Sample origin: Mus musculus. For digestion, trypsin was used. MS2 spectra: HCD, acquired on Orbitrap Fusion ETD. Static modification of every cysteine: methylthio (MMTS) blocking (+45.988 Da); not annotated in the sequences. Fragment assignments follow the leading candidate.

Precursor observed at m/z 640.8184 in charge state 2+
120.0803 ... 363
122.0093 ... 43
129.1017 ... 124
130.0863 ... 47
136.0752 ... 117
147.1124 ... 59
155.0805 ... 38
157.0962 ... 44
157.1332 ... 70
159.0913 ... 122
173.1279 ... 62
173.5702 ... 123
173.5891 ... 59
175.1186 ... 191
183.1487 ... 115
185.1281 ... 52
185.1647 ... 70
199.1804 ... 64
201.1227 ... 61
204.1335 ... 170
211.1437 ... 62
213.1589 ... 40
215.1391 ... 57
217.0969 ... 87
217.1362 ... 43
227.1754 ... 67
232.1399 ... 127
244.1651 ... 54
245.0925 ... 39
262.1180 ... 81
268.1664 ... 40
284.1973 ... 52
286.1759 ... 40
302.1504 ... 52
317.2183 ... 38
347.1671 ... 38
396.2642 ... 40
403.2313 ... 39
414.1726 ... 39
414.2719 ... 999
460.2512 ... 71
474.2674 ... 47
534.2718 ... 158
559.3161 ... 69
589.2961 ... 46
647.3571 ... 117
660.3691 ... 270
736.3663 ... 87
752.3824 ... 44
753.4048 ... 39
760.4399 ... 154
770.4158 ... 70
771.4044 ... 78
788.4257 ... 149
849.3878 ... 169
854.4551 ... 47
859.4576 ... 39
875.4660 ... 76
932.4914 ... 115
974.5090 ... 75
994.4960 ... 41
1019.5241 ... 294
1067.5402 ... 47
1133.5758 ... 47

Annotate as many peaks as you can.
y1 = 175.1186, y3 = 403.2313, y4 = 534.2718, y5 = 647.3571, y6 = 760.4399, y7 = 875.4660, y8 = 932.4914, y9 = 1019.5241, y10 = 1133.5758, b2 = 262.1180, b2-NH3 = 245.0925, immonium F = 120.0803

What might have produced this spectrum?
FNSGDLLMIDR (0.99)

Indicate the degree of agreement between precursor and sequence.
m/z calculated: 640.8188. Resulting error: -0.6 ppm.